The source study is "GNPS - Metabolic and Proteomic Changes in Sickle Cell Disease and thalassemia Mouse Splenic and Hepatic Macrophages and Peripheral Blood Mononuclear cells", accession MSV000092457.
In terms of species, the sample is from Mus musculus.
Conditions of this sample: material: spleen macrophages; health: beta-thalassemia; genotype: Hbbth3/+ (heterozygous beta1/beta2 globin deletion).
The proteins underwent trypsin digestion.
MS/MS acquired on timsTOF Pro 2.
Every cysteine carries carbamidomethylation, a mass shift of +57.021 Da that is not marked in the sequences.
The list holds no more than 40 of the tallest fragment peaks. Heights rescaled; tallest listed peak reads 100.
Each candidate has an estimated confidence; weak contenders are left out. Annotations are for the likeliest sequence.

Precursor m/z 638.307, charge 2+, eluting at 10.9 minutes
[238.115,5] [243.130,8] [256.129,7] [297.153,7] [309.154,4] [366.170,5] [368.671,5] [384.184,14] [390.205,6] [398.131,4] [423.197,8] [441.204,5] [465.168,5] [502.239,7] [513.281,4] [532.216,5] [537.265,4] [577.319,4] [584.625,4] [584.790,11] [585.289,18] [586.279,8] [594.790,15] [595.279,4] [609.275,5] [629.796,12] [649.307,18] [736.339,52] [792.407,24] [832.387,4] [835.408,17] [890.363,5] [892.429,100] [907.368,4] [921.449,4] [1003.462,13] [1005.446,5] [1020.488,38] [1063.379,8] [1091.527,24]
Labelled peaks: b3-H2O at 238.115 | b3 at 256.129 | int(PAQ) at 297.153 | b4-H2O at 366.170 | y6++ at 368.671 | b4 at 384.184 | y3 at 390.205 | b5-H2O at 423.197 | b5 at 441.204 | y9-NH3++ at 502.239 | y10-H2O++ at 537.265 | y11-NH3++ at 586.279 | y11++ at 594.790 | p-NH3++ at 629.796 | y5 at 649.307 | y6 at 736.339 | y7 at 835.408 | y8 at 892.429 | y9-NH3 at 1003.462 | y9 at 1020.488 | y10 at 1091.527
Ranked matches:
* SPAQGVSCVSQR: 0.99
Modified residues: only the fixed ones
Chemical formula: C50H86N18O19S
Intensity explained: 74%
Bonds covered: 8 of 11
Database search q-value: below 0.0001
Neutral mass: 1274.599 Da